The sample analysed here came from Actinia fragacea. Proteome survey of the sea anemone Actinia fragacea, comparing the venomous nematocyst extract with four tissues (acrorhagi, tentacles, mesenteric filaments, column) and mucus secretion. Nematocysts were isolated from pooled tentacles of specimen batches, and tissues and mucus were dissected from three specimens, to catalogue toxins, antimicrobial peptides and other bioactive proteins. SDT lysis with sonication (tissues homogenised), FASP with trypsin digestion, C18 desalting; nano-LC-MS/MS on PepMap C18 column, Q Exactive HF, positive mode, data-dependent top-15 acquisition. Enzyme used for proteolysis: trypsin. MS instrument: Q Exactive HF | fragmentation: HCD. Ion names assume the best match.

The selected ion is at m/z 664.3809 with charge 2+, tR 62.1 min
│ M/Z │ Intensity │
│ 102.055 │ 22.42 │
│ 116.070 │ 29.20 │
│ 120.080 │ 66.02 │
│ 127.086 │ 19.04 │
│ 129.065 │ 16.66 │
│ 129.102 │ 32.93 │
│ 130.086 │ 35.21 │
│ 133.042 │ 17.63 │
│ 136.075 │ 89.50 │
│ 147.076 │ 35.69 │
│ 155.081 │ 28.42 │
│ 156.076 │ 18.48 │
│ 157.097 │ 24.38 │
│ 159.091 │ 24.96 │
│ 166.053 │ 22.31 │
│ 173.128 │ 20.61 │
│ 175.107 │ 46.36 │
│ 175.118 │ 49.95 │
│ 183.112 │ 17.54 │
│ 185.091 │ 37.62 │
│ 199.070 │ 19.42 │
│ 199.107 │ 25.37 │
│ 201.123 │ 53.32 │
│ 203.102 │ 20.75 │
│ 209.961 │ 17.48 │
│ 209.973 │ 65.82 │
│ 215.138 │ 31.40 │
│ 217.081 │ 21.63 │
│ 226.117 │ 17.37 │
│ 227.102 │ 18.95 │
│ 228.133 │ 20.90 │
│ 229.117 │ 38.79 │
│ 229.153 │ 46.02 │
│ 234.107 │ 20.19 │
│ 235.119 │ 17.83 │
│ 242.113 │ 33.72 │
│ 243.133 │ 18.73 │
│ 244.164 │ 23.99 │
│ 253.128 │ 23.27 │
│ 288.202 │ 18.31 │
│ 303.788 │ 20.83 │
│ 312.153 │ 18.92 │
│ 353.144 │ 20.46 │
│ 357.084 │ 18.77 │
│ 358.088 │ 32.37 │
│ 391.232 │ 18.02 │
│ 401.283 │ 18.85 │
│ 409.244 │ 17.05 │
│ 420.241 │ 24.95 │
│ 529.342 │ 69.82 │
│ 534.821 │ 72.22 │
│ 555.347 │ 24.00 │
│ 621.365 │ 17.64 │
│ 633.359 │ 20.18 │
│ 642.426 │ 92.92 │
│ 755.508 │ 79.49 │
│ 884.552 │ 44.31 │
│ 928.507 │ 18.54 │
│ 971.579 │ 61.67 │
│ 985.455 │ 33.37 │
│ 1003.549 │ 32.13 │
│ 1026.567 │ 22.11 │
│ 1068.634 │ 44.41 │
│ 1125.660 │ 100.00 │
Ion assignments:
175.118: y(1) +R
288.202: y(2) +L
401.283: y(3) +I
529.342: y(4) +Q
642.426: y(5) +I
755.508: y(6) +L
884.552: y(7) +E
971.579: y(8) +S
1068.634: y(9) +P
534.821: y(9)(2+)
1125.660: y(10) +G
203.102: b(2) +TT
185.091: b(2)-H2O
242.113: b(3)-H2O
175.107: a(2)
102.055: immonium E
Putative peptide: TTGPSELIQILR, 99%
Chemical formula: C58H102N16O19
Calculated monoisotopic mass: 1326.7507 Da
Neutral mass: 1326.747 Da
Peptide ends: one end was not made by the enzyme